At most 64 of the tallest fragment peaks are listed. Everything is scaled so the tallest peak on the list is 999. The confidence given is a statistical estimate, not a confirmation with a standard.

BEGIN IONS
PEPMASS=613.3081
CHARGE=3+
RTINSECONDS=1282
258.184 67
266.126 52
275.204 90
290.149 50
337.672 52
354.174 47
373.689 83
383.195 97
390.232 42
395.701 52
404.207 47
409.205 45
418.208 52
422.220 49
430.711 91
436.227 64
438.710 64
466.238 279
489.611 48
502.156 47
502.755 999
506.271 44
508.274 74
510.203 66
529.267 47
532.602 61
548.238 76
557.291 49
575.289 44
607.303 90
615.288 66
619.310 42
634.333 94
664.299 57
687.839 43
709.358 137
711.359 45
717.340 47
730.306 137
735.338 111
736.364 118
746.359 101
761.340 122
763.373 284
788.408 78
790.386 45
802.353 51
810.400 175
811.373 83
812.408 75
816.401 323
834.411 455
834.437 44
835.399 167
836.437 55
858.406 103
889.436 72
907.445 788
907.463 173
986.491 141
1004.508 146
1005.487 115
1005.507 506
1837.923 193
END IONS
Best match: VGAHTPAEAPPTGFDDKK - firm
Modified residues: none | Chemical formula: C81H124N22O27 | Theoretical neutral mass: 1836.9006 Da | Intensity explained: 52% | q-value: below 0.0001 | Protein's organism: Caulobacter vibrioides | Precursor neutral mass: 1836.902 Da | Residues the ladder does not order: V1-T5, P6-A7, G13-D15
Assigned peaks:
258.18: y2-NH3
266.13: int GAH
275.20: y2
390.23: y3
466.24: b5
502.76: y9++
529.27: y10-H2O++
607.30: p-H2O+++
634.33: b7
709.36: y6
763.37: b8
810.40: y7
816.40: b9-H2O
834.41: b9
889.44: y8-H2O
907.45: y8
986.49: y9-H2O
1004.51: y9

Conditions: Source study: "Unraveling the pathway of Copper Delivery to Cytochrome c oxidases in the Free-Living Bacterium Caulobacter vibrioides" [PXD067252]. Derived from Caulobacter vibrioides NA1000. Sample details: strain: NA1000; material: whole cells. The protease used was trypsin. What were the spectra measured on? timsTOF Pro.